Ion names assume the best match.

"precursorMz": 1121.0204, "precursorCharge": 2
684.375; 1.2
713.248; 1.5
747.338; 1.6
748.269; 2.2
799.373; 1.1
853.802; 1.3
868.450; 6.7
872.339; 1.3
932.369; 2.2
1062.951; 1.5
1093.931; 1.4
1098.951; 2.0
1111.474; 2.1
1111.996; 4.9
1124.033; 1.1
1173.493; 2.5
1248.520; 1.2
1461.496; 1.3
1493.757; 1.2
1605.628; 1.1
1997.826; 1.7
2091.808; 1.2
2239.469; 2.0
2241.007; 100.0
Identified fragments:
y6 684.375
y8 868.450
y15 1493.757
b9 748.269
b11 932.369
parent-H2O++ 1111.996
Suggested sequence: ADGGTGDSSPSPGSSLPSPLSDPR (tentative)

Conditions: Organism of origin: Homo sapiens. Sample details: material: esophageal biopsy. Digest: trypsin. Instrument = timsTOF Pro 2.